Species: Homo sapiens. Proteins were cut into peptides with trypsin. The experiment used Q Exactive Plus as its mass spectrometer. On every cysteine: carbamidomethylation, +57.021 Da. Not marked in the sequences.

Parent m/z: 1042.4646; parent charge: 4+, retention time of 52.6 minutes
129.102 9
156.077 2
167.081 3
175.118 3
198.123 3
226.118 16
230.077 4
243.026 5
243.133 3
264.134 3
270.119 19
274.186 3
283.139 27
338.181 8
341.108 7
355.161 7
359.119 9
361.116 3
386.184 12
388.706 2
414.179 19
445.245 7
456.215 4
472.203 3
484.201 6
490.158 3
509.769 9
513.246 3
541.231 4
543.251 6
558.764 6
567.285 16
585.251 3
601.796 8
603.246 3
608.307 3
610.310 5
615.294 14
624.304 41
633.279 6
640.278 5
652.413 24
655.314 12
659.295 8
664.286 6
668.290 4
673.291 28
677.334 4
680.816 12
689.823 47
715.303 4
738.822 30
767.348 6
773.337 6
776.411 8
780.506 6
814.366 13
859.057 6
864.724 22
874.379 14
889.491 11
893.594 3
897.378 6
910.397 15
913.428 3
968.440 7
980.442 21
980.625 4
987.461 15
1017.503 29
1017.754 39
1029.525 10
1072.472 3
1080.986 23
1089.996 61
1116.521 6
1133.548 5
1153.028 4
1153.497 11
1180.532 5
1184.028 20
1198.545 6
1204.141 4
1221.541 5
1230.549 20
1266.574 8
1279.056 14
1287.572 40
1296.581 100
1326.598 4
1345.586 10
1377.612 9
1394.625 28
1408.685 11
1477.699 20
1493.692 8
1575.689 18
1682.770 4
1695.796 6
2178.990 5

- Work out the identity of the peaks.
  167.081 [b2-H3PO4+], 198.123 [int PQ-CO], 226.118 [int PQ], 230.077 [int DN], 243.133 [int IE], 264.134 [b3-H3PO4+], 270.119 [y2+], 283.139 [int PQG], 341.108 [int EDN-H2O], 355.161 [int PEQ], 359.119 [int EDN], 361.116 [int DNM], 388.706 [b7-H3PO4++], 414.179 [int PQGM], 445.245 [b8-H3PO4++], 456.215 [y4+], 472.203 [int IEDN], 484.201 [int PEQE], 490.158 [int EDNM], 509.769 [b9-H3PO4++], 543.251 [y5+], 558.764 [b9++], 567.285 [b10-H3PO4++], 585.251 [int PEQET], 624.304 [b11-H3PO4++], 640.278 [int PQGMPE], 664.286 [b11-H2O++], 673.291 [b11++], 677.334 [b6-H3PO4+], 689.823 [b12-H3PO4++], 738.822 [b12++], 773.337 [y7+], 776.411 [b7-H3PO4+], 864.724 [y24+++], 874.379 [b7+], 889.491 [b8-H3PO4+], 910.397 [y8+], 968.440 [y18-NH3++], 987.461 [b8+], 1080.986 [y20-H2O++], 1089.996 [y20++], 1116.521 [b9+], 1133.548 [b10-H3PO4+], 1153.497 [y10+], 1184.028 [y22++], 1266.574 [y11+], 1287.572 [y24-H2O++], 1296.581 [y24++], 1345.586 [b11+], 1377.612 [y13-NH3+], 1394.625 [y13+], 1477.699 [b13-H3PO4+], 1493.692 [y14+], 1575.689 [b13+], 1695.796 [y16+], 2178.990 [y20+]

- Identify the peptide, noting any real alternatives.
  S[Phospho]PPREQVIEDNMVPQGMPEQETTVGAIQDHTESSVHN (confidence 0.99)

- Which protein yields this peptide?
  Zinc finger protein 318 (ZNF318, Q5VUA4), residues 2243 to 2279.

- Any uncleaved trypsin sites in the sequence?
  Missed cleavage count: 1; located after R4.

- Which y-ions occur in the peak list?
  y2, y4, y5, y7, y8, y10, y11, y13, y14, y16, y20, y22 and y24.

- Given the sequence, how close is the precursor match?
  Since the calculated m/z is 1042.4662, the error works out to -1.6 ppm.